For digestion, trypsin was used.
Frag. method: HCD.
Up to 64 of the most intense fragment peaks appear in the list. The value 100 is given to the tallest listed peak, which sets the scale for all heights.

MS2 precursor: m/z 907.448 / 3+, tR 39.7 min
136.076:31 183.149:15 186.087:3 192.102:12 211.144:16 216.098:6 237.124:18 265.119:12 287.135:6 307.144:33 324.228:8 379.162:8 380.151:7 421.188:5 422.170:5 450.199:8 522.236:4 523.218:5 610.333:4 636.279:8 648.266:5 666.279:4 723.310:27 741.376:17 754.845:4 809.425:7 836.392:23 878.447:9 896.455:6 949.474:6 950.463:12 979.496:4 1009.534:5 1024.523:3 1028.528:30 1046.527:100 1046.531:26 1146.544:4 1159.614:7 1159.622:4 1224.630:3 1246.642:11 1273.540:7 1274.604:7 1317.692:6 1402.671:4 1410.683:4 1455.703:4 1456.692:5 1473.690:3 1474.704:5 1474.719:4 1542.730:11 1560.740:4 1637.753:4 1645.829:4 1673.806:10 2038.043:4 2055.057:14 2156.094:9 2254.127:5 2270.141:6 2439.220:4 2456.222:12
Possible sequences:
  YTNANTPDRLQQASLPLLSNTNC[Carbamidomethyl]K selected as M+1 0.90
PTMs: carbamidomethylation on C23
Elemental formula: C114H187N35O40S
Explained intensity: 64%
Bond coverage: 19 of 23
Stretches of unproven order: Y1-T2, D8-L10, C23-K24
Peak identities:
- 307.144: y2
- 136.076: Imm-Y
- 1028.528: y9-H2O
- 723.310: y6
- 1046.531: y9
- 836.392: y7
- 237.124: a2
- 211.144: int(LP)
- 183.149: int(LP-CO)
- 2055.057: y18
- 265.119: b2
- 1246.642: y11
- 1542.730: b14-H2O
- 1673.806: b15
- 2156.094: y19
- 450.199: b4
- 636.279: y5
- 324.228: int(LPL)
- 379.162: b3
- 1159.614: y10
- 1274.604: b11
- 287.135: int(TNA)
- 949.474: y8
- 2270.141: y20
- 216.098: int(TN)
- 1317.692: y12
- 648.266: b6-NH3
- 421.188: y3
- 1456.692: b13-NH3
- 1474.704: b13 M+1
- 979.496: y17 2+
- 522.236: y4
- 2038.043: y18-NH3
- 1560.740: b14
- 1146.544: b10
- 1402.671: b12
- 610.333: int(PDRLQ)
- 1455.703: b13-H2O
- 1645.829: a15
- 1473.690: b13
- 186.087: int(NA)